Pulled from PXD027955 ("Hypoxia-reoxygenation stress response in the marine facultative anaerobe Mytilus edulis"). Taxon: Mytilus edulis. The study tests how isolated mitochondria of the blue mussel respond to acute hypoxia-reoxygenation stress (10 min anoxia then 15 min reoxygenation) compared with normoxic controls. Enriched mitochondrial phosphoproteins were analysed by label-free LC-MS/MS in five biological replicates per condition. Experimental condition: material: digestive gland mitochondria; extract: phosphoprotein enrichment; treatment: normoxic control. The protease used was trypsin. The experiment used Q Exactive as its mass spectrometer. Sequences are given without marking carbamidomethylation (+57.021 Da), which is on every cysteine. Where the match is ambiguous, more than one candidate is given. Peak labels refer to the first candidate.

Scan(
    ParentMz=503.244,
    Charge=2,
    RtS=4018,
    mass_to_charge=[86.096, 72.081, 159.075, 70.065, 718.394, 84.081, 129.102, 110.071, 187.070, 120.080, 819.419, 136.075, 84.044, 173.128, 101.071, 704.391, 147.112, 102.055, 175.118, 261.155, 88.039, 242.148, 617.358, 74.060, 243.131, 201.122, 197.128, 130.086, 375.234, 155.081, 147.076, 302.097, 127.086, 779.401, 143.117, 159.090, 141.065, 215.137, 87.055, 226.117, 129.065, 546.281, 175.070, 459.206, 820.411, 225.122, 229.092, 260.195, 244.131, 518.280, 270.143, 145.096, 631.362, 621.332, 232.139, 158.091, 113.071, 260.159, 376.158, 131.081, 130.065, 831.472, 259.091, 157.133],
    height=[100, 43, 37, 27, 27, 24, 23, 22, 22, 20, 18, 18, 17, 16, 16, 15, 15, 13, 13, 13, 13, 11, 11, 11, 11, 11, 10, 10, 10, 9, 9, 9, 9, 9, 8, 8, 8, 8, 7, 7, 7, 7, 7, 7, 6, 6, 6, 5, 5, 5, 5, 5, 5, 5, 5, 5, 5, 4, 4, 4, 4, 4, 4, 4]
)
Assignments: L/I immonium = 86.096, a2 = 159.075, b2 = 187.070, y7 = 819.419, E-H2O immonium = 84.044, y6 = 704.391, E immonium = 102.055, y1 = 175.118, a1 = 88.039, y5 = 617.358, y3 = 375.234, b3 = 302.097, y4-NH3 2+ = 244.131, y1-NH3 = 158.091
Putative IDs:
#1 DADSLESLR [0.98]
Mods: none; Share of listed intensity explained: 36%; Bonds covered: 5 of 8; Protein: ZW10 (MEDL_68820, A0A8S3VM84); Species: Mytilus edulis; Neutral mass: 1004.473 Da; Residues the ladder does not order: D1-A2, L5-E6, S7-L8